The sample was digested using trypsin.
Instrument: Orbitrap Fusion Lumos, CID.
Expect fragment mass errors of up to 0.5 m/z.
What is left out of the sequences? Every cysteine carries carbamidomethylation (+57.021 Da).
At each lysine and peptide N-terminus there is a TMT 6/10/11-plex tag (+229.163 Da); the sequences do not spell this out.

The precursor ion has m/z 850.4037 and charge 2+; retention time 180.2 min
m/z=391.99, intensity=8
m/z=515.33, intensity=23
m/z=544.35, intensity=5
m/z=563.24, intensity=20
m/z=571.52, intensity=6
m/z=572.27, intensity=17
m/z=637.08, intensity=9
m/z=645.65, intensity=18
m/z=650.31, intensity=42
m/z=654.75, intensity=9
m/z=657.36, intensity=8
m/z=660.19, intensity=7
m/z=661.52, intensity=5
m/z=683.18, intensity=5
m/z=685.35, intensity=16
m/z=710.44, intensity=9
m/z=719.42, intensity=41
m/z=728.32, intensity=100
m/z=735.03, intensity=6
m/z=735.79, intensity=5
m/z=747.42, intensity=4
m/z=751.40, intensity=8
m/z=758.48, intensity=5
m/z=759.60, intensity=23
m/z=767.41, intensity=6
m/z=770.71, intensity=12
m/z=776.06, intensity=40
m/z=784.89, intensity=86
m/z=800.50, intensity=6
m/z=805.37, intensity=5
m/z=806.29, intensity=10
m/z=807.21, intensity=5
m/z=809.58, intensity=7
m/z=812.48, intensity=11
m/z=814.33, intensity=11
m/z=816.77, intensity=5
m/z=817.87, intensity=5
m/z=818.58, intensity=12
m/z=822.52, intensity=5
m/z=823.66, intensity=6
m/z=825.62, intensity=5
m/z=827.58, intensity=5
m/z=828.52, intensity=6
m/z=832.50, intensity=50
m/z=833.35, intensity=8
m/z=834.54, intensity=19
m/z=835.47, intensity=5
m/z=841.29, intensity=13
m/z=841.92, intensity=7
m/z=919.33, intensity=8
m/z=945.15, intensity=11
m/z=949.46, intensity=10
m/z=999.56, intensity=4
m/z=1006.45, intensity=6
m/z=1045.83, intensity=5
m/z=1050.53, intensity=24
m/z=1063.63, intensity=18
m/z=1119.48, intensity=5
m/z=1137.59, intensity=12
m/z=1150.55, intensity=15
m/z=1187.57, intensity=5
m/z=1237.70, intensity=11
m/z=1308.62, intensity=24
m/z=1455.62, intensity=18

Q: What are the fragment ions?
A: 563.24 -> b3; 650.31 -> b4; 719.42 -> a5; 747.42 -> b5; 751.40 -> y7; 834.54 -> b6; 835.47 -> b6 iso1; 841.29 -> precursor-H2O++; 949.46 -> b7; 1050.53 -> y10; 1063.63 -> b8; 1119.48 -> y11-H2O; 1137.59 -> y11; 1150.55 -> b9; 1237.70 -> b10; 1308.62 -> b11; 1455.62 -> b12

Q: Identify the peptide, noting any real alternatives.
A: GFESPSDNSSAM[Oxidation]LL, probability 0.99

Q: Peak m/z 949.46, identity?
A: Ion: b7. m/z: 949.46. Corresponds to the first 7 residues (GFESPSD), charge 1+.

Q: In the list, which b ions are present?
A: b3, b4, b5, b6, b7, b8, b9, b10, b11 and b12.